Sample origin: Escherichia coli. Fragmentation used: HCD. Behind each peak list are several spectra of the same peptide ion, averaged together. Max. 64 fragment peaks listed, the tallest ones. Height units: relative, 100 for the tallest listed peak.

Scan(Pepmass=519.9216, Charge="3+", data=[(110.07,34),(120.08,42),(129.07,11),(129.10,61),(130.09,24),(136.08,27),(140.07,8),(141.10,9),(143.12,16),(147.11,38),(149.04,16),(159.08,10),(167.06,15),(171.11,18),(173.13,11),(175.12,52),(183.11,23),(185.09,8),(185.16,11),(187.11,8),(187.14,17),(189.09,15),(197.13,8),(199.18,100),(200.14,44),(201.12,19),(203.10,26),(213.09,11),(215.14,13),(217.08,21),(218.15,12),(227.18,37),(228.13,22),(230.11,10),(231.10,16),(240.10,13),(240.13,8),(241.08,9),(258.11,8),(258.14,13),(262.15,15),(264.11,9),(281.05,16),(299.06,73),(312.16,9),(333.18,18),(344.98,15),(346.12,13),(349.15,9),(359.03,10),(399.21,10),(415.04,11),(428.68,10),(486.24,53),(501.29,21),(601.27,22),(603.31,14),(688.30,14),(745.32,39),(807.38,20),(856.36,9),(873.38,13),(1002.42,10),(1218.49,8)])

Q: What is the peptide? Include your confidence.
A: IIISEEQGSN(+0.98)SHSR
Chance of being right: 99%

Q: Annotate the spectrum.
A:
ion	m/z
a2	199.18
y4	486.24
y1	175.12
y7	745.32
b2	227.18
Imm-H	110.07
y5	601.27
y2	262.15
y6	688.30
y8	873.38
internal SEE	346.12
y8-NH3++	428.68
y3	399.21
y9	1002.42
y8-NH3	856.36
y11	1218.49

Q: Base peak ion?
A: m/z 199.18: a2, the first 2 residues (II), charge 1+, minus CO.

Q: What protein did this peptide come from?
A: Polyphosphate kinase (ppk, P0A7B1), residues 61 to 74.